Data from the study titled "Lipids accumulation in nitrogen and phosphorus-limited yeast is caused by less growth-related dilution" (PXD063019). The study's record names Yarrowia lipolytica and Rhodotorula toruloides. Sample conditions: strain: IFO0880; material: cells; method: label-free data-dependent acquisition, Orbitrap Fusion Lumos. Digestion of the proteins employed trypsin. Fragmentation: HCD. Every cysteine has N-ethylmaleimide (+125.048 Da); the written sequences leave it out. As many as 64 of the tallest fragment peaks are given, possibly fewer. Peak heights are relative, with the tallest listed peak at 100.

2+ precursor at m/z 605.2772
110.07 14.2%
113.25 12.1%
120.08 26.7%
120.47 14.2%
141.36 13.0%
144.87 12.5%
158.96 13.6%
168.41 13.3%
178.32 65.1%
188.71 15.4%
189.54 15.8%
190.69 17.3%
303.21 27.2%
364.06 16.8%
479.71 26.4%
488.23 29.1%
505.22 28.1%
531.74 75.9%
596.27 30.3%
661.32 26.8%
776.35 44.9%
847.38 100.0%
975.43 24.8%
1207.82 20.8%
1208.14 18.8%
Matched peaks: 303.21 is y2; 661.32 is y5; 776.35 is y6; 847.38 is y7; 975.43 is y8; 488.23 is y8^2; 531.74 is y9^2; 479.71 is y8-17^2; 596.27 is p-18^2; 120.08 is immonium F
Candidates, best first:
- FSQADNEDRK - very high, 99%
Formula: C49H76N16O20 | Calculated mass: 1208.5422 Da | Error: -1.9 ppm | Bond coverage: 6 of 9 | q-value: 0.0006 | Neutral mass: 1208.540 Da | Specificity: one end was not made by the enzyme | Residues whose order the peaks leave open: N6-D8, R9-K10